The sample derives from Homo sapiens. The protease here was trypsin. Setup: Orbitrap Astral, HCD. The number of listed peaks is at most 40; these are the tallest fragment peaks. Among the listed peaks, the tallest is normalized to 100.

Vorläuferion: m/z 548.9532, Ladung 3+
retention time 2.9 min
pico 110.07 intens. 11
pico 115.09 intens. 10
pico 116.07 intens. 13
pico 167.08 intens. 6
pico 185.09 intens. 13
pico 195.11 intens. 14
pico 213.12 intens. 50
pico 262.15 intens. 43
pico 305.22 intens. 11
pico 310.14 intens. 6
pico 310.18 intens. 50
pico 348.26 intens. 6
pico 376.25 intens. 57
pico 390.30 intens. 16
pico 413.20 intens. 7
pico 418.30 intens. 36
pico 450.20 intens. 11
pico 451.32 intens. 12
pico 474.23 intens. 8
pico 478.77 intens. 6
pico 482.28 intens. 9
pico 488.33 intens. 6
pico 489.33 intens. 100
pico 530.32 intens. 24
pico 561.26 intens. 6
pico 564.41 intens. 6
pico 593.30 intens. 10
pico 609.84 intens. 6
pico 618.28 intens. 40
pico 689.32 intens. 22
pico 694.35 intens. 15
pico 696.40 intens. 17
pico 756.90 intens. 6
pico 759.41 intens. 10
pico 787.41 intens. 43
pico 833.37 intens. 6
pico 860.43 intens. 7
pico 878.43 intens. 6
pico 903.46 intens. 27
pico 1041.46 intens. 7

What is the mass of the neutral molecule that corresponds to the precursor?
The neutral mass is 1643.838 Da, from (m/z − 1.00728) × 3.

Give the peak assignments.
262.15: y2+
305.22: cleaved tag
310.14: internal PPD
390.30: a1+
418.30: b1+
474.23: y4+
489.33: b2+
561.26: y5+
618.28: y6+
689.32: y7+
1041.46: y11-H2O+

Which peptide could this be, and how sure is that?
[TMTpro]-IAPPDGTAGSPDSR (very strong, 99%)

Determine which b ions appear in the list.
b1 and b2.

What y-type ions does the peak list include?
y2, y4, y5, y6 and y7.

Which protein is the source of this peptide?
Probable E3 ubiquitin-protein ligase HECTD4 (HECTD4, Q9Y4D8), residues 3944 to 3957.

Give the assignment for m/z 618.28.
m/z 618.28 is y6+: the last 6 residues (GSPDSR), charge 1+.